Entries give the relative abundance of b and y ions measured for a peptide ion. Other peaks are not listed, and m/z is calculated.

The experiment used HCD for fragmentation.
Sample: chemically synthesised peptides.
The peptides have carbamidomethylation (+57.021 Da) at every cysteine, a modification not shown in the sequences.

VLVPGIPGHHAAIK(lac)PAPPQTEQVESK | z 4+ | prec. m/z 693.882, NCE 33
147.113 8 y1
213.160 100 b2
234.145 11 y2
312.228 13 b3
462.256 4 y4
523.262 12 y9(2+)
571.788 75 y10(2+)
579.386 3 b6
590.314 5 y5
719.357 4 y6
731.930 3 b14(2+)
755.891 2 y13(2+)
820.405 11 y7
948.463 5 y8
1045.516 29 y9
1142.569 73 y10
1310.659 13 y12

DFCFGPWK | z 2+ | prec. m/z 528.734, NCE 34
147.113 37 y1
263.103 17 b2
333.192 11 y2
397.686 6 y6(2+)
423.133 13 b3
430.245 40 y3
487.266 85 y4
634.335 64 y5
794.365 100 y6
941.434 3 y7

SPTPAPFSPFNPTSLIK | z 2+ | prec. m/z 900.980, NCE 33
147.113 26 y1
185.092 49 b2
260.197 14 y2
286.140 23 b3
454.230 18 b5
658.413 32 y6
674.369 44 y12(2+)
772.456 12 y7
919.525 12 y8
1016.578 80 y9
1103.609 45 y10
1143.547 15 b11
1250.678 17 y11
1347.731 100 y12
1418.768 14 y13
1428.679 16 b14
1515.821 30 y14
1616.868 10 y15

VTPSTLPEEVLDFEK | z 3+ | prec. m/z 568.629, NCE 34
147.113 34 y1
201.123 14 b2
298.176 23 b3
385.208 10 b4
423.224 19 y3
538.251 52 y4
651.335 100 y5
750.403 77 y6

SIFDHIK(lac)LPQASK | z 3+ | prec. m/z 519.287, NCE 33
147.113 15 y1
201.123 26 b2
234.145 25 y2
265.650 7 y5(2+)
305.182 25 y3
357.184 1 b6(2+)
433.241 5 y4
478.792 2 y8(2+)
530.293 100 y5
547.322 49 y9(2+)
562.311 2 b9(2+)
600.278 6 b5
604.835 15 y10(2+)
643.377 31 y6
678.370 67 y11(2+)
713.362 42 b6
734.912 3 y12(2+)
843.493 52 y7
913.478 7 b7
956.578 29 y8
1026.562 1 b8
1093.636 4 y9
1123.615 3 b9
1208.663 1 y10

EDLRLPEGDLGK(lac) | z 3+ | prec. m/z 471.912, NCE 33
110.071 3 y1(2+)
245.077 100 b2
358.161 13 b3
394.195 10 y7(2+)
514.262 5 b4
528.788 8 y9(2+)
585.330 10 y10(2+)
627.346 4 b5
642.843 3 y11(2+)
690.330 13 y6
787.383 14 y7
853.441 7 b7

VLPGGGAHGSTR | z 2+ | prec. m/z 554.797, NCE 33
175.119 14 y1
213.160 32 b2
310.213 6 b3
367.234 32 b4
424.255 10 b5
481.277 22 b6
552.314 33 b7
742.359 100 y8
833.426 3 b10

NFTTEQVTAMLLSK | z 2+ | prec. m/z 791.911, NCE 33
147.113 37 y1
234.145 60 y2
262.119 100 b2
347.229 89 y3
363.166 29 b3
460.313 47 y4
560.308 7 y10(2+)
591.353 34 y5
662.391 40 y6
763.438 87 y7
862.507 48 y8
990.565 44 y9
1119.608 45 y10
1220.656 56 y11
1321.703 48 y12

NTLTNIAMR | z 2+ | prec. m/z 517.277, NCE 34
175.119 15 y1
216.098 29 b2
306.159 6 y2
329.182 10 b3
353.189 1 y6(2+)
377.197 24 y3
430.230 1 b4
490.281 14 y4
604.324 30 y5
705.371 100 y6
818.455 73 y7
919.503 4 y8

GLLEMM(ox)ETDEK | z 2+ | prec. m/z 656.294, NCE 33
147.113 100 y1
171.113 44 b2
276.155 57 y2
284.197 24 b3
391.182 12 y3
492.230 24 y4
621.273 25 y5
768.308 26 y6
899.349 53 y7
1028.391 57 y8
1141.475 24 y9

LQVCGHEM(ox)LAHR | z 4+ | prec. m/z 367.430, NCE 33
156.593 7 y2(2+)
175.119 100 y1
242.150 16 b2
312.178 44 y2
383.215 60 y3
455.222 18 y7(2+)
483.732 22 y8(2+)
496.299 23 y4
643.334 10 y5
772.377 16 y6

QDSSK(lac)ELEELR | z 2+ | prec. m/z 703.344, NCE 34
175.119 100 y1
244.093 11 b2
288.203 52 y2
546.288 17 y4
659.372 18 y5
788.415 17 y6
988.531 13 y7
1075.563 9 y8
1162.595 17 y9

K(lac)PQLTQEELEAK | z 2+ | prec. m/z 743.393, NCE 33
147.113 42 y1
218.150 74 y2
298.176 59 b2
347.193 16 y3
426.235 54 b3
460.277 20 y4
513.759 7 b8(2+)
539.319 18 b4
589.319 17 y5
634.822 26 b10(2+)
640.366 9 b5
643.335 100 y11(2+)
718.362 17 y6
768.425 12 b6
846.420 24 y7
897.468 13 b7
947.468 96 y8
1026.510 26 b8
1060.552 70 y9
1139.594 16 b9
1188.611 38 y10
1268.637 14 b10
1285.663 57 y11

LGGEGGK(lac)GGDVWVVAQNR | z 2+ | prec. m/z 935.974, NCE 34
171.113 6 b2
175.119 100 y1
228.134 11 b3
357.177 9 b4
417.220 14 y3
488.258 30 y4
587.326 22 y5
686.394 22 y6
728.357 18 b8
729.378 9 y13(2+)
872.474 26 y7
971.542 12 y8
1086.569 7 y9
1143.591 12 y10
1200.612 55 y11
1457.750 16 y13